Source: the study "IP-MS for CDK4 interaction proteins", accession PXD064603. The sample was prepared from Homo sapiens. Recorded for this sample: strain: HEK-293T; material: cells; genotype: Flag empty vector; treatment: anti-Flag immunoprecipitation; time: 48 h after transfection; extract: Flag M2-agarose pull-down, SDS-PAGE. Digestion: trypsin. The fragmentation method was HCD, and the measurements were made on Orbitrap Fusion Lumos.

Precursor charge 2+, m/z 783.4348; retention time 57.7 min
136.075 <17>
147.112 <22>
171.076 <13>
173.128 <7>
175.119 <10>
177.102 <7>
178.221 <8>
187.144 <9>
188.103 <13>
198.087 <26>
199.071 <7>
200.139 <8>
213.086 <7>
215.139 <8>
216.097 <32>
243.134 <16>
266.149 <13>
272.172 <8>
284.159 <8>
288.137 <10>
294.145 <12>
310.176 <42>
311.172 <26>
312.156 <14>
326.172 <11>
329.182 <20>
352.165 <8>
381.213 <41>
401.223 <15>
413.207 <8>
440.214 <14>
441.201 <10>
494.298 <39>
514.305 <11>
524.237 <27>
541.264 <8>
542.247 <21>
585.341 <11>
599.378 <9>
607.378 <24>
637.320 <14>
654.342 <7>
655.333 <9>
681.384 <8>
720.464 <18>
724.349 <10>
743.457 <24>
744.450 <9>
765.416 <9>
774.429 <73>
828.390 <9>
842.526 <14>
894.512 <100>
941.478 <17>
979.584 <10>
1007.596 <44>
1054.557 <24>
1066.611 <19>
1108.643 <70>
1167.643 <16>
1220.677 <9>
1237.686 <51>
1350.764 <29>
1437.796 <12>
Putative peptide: QSLETIC(pam)LLLAYK (probable)
Chemical formula: C71H120N16O21S
Theoretical neutral mass: 1564.8535 Da
Mass error: +1.0 ppm
Share of listed intensity explained: 75%
Backbone bonds with an ion: 12 of 12
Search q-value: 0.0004
Measured neutral mass: 1564.855 Da
Order not shown by the fragments: none
Annotated peaks: 136.075 (imm(Y)), 147.112 (y1), 187.144 (int TI-CO), 188.103 (a2), 198.087 (b2-H2O), 199.071 (b2-NH3), 215.139 (int TI), 216.097 (b2), 243.134 (int LE), 288.137 (int IC(pam)), 310.176 (y2), 311.172 (b3-H2O), 312.156 (b3-NH3), 329.182 (b3), 381.213 (y3), 401.223 (int IC(pam)L), 440.214 (b4-H2O), 441.201 (b4-NH3), 494.298 (y4), 514.305 (int IC(pam)LL), 541.264 (b5-H2O), 542.247 (b5-NH3), 607.378 (y5), 654.342 (b6-H2O), 655.333 (b6-NH3), 720.464 (y6), 774.429 (parent-H2O^2), 828.390 (b7-H2O), 894.512 (y7), 941.478 (b8-H2O), 1007.596 (y8), 1054.557 (b9-H2O), 1108.643 (y9), 1167.643 (b10-H2O), 1237.686 (y10), 1350.764 (y11), 1437.796 (y12)